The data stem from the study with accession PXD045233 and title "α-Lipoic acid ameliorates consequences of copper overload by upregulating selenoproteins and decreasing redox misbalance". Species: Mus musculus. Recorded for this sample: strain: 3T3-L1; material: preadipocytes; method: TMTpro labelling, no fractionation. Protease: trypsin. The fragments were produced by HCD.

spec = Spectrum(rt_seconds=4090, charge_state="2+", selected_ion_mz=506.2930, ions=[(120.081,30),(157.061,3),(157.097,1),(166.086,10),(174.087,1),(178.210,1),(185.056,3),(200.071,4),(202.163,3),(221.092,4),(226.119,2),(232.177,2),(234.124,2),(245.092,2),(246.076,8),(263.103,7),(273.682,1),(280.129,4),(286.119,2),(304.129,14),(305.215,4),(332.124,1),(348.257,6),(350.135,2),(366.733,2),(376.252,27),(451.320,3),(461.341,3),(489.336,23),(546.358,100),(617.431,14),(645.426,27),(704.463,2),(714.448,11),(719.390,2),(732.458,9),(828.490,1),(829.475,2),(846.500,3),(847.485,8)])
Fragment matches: {"y1": 166.086, "y2": 280.129, "b1": 376.252, "b2": 489.336, "b3": 546.358, "b4": 645.426, "b5": 732.458, "b6": 846.500, "y2-NH3": 263.103, "y3-NH3": 350.135, "b5-H2O": 714.448, "b6-H2O": 828.490, "b6-NH3": 829.475, "a1": 348.257, "a2": 461.341, "a4": 617.431, "a5": 704.463, "GV internal": 157.097, "imm. F": 120.081, "whole tag": 305.215}
Leading candidate: [+304.2071]-ALGVSNF, high, 99%
Modified residues: a TMTpro tag on the N-terminus
Elemental formula: C40[13C]7H75N9[15N]2O13
Calculated monoisotopic mass: 1010.5721 Da
Precursor error: -0.7 ppm
Share of listed intensity explained: 81%
Bonds covered: 6 of 6
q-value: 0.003
Neutral mass: 1010.571 Da
Cleavage: one end was not made by the enzyme